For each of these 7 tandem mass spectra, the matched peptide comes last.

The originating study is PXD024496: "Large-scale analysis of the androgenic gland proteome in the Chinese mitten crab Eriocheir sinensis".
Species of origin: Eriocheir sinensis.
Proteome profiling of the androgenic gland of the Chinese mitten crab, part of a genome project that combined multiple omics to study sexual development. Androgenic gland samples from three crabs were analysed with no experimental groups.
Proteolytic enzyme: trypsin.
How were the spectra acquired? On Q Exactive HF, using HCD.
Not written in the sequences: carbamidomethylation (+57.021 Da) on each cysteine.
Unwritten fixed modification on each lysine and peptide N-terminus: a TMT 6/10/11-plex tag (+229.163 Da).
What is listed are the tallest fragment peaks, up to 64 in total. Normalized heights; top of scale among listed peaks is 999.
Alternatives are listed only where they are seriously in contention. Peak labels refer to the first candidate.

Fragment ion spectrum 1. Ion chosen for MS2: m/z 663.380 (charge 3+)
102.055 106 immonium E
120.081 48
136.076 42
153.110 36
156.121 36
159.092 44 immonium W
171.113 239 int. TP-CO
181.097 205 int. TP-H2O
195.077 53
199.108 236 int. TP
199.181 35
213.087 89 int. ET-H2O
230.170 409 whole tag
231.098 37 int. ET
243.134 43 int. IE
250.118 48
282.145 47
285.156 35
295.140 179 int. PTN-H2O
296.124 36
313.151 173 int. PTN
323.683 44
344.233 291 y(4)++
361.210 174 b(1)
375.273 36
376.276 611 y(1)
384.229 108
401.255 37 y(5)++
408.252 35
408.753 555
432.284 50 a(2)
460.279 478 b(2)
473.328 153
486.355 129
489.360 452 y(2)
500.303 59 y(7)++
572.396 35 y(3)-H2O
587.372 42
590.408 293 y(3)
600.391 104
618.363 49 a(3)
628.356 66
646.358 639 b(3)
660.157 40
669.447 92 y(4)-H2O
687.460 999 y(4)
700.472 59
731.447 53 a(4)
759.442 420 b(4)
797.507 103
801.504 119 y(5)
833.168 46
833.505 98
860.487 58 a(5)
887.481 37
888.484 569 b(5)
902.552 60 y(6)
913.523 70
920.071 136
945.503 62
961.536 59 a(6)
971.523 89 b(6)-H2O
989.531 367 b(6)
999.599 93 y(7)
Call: MVWIETPTNPTLK
Confidence in the match: 99%
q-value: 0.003

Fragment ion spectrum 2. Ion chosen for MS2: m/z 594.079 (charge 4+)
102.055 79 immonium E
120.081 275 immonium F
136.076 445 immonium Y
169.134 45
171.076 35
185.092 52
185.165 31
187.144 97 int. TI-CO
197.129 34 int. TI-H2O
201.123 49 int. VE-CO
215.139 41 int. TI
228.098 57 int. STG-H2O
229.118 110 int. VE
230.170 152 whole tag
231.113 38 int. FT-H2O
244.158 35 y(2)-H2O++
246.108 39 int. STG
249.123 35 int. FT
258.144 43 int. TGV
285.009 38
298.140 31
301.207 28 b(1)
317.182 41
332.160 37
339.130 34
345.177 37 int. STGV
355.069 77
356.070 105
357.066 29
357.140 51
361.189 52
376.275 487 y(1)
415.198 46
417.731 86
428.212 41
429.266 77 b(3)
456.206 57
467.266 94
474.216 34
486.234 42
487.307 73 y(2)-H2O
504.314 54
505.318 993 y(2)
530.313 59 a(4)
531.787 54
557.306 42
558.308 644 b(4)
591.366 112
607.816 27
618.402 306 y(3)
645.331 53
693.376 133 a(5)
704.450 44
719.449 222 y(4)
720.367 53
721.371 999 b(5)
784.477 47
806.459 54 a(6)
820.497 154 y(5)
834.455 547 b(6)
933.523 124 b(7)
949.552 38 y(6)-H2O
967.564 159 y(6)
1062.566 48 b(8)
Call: AGAEYIVESTGVFTTIEK
Confidence in the match: 99%
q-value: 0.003

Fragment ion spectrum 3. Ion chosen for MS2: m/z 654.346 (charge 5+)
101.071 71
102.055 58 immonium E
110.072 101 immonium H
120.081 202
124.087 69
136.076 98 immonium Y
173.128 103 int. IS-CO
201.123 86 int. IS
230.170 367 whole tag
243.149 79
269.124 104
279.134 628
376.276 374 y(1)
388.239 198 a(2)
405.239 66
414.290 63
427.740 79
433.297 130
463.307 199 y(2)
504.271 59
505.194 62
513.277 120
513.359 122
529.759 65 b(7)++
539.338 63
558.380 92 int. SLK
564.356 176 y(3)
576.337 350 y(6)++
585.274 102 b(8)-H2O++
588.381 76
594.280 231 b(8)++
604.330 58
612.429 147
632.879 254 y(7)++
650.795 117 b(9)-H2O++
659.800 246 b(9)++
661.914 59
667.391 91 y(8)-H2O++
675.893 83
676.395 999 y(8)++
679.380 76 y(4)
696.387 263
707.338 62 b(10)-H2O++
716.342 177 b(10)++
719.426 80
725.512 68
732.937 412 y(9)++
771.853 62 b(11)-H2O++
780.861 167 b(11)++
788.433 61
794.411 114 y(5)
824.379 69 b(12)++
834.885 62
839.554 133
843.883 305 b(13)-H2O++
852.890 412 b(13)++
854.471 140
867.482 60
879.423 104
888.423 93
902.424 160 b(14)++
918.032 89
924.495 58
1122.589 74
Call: EGNDLYHEMIESGVISLKDDTSK
Confidence in the match: 99%
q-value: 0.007

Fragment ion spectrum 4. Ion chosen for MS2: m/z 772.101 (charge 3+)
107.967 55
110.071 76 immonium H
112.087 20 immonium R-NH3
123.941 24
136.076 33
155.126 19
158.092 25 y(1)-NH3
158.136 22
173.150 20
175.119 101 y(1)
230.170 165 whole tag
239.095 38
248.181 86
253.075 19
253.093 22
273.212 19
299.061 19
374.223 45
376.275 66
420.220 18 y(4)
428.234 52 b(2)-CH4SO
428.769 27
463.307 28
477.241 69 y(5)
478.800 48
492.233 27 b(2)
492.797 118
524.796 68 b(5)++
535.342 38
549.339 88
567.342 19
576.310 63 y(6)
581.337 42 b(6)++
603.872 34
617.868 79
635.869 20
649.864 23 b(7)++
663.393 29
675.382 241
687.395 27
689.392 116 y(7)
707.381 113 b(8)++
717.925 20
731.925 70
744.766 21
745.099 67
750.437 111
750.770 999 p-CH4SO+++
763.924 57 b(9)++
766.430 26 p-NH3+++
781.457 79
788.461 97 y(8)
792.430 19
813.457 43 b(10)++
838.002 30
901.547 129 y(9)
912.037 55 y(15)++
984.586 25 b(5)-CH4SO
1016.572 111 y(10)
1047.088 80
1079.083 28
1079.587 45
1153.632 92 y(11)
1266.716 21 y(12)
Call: M(ox)DKAQIHDIVLVGGSTR
Confidence in the match: 99%
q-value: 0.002

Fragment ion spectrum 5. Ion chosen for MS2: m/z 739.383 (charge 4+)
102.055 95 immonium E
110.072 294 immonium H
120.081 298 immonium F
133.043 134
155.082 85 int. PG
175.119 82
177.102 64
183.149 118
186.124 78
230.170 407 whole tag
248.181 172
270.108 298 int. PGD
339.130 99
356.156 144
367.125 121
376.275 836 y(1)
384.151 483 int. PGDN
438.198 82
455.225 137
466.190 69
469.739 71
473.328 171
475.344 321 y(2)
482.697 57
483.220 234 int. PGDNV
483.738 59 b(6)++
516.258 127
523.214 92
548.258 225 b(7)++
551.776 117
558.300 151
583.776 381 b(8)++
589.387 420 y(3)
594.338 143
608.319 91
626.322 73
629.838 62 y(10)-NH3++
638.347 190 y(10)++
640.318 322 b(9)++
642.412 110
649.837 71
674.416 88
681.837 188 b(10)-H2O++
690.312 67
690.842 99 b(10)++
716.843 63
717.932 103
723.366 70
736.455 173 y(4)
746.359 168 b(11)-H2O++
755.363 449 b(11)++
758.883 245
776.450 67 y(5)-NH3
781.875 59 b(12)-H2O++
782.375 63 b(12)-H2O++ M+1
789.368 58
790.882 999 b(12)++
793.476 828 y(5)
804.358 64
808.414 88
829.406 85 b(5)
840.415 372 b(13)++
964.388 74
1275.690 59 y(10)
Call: SVEM(ox)HHEALTEAVPGDNVGFNVK
Confidence in the match: 98%
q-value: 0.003

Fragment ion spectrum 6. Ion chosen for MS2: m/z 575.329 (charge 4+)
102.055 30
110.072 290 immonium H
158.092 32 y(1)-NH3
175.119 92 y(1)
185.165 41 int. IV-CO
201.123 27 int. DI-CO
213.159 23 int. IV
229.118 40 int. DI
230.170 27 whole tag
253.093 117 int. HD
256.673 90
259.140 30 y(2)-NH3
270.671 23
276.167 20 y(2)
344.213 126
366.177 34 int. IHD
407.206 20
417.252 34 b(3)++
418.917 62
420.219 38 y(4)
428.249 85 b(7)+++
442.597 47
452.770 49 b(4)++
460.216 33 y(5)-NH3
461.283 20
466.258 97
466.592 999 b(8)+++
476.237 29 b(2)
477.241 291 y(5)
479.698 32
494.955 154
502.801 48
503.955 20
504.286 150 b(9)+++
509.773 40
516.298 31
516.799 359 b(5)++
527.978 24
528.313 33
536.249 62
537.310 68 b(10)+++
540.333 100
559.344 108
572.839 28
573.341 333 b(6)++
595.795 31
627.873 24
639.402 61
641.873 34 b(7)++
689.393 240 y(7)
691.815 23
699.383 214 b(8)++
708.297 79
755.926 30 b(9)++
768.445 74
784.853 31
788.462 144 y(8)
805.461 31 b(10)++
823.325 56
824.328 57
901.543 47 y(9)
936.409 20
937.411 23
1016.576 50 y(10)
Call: MDKAQIHDIVLVGGSTR
Confidence in the match: 99%
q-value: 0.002

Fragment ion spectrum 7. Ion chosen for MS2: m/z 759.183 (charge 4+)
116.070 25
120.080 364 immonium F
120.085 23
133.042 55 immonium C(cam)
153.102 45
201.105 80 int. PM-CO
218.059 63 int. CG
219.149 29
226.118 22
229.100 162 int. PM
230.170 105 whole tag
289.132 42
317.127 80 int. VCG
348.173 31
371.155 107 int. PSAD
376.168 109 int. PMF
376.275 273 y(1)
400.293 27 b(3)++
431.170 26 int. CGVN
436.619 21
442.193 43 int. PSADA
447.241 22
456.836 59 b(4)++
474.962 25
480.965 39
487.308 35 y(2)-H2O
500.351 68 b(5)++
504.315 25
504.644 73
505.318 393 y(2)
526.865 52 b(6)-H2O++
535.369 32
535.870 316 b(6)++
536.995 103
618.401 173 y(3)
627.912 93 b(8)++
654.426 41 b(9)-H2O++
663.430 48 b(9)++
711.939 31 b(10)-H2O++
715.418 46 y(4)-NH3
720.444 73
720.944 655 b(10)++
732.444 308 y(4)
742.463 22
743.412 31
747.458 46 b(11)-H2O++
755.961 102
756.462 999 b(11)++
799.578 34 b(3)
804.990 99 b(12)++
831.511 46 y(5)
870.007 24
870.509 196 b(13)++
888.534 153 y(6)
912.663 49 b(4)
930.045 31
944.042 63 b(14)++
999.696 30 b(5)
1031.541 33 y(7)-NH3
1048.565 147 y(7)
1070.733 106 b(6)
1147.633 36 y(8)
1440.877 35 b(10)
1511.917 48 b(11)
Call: KVIISAPSADAPMFVCGVNLEK
Confidence in the match: 99%
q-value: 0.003